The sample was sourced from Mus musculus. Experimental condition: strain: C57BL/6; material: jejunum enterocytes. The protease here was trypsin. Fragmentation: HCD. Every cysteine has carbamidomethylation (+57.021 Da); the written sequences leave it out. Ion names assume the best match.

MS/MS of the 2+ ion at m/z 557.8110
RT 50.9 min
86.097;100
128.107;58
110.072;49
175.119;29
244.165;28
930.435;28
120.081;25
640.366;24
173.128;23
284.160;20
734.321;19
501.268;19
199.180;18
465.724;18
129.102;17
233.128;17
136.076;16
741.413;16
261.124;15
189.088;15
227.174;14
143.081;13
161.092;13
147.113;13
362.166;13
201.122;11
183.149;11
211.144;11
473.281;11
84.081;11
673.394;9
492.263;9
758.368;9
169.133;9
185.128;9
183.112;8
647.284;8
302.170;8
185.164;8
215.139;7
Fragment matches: 147.11 -> y1, 244.17 -> y2, 640.37 -> y6, 741.41 -> y7, 501.27 -> y9^2, 211.14 -> b2, 758.37 -> b7, 129.10 -> y1-H2O, 492.26 -> y9-H2O^2, 183.15 -> a2, 84.08 -> Imm-K-NH3, 86.10 -> Imm-L/I, 136.08 -> Imm-Y
First choice: IPYTPGEIPK, 99%
Modified residues: none; Elemental formula: C53H83N11O15; Calculated mass: 1113.6070 Da; Bonds covered: 7 of 9; From protein: UDP-glucose 6-dehydrogenase (Ugdh, O70475); Position in protein: 471-480; Neutral mass: 1113.607 Da; Stretches of unproven order: P5-E7